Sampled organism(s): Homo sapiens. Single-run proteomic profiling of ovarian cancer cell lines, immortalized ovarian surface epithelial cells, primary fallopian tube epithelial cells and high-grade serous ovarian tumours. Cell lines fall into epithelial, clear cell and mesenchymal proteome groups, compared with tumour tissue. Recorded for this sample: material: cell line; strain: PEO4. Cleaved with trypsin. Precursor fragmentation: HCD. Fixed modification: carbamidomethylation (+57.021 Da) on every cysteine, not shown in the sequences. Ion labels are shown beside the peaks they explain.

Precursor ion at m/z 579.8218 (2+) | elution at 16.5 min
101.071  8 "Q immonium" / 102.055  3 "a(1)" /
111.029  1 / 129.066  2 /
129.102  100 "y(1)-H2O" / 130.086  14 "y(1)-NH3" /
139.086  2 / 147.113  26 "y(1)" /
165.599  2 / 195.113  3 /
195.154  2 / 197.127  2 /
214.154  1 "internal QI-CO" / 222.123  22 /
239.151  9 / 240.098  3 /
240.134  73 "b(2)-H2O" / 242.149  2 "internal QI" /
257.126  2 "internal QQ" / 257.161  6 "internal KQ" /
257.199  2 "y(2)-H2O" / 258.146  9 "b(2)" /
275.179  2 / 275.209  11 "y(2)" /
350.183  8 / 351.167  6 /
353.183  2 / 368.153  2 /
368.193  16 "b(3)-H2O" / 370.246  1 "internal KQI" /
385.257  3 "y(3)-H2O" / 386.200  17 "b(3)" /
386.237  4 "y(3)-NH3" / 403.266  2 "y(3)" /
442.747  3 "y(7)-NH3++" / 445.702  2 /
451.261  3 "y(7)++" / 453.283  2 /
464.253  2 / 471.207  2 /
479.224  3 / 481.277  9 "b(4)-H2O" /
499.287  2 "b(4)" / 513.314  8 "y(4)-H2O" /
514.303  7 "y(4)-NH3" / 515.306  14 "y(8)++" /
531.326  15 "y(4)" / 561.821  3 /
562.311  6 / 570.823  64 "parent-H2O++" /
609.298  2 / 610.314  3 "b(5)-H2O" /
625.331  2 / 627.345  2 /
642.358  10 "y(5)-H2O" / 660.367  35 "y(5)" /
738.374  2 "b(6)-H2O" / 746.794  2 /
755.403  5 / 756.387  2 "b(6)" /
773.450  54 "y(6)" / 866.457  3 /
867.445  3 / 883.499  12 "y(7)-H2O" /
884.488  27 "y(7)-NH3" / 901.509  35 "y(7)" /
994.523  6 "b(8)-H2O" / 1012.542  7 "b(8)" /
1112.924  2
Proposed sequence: EKQIEQQKK
ID confidence: 90%
Formula: C49H87N15O17 | Calculated monoisotopic mass: 1157.6404 Da | Share of listed intensity explained: 85% | Bond coverage: 8 of 8 | Order not fixed by the main ion series: none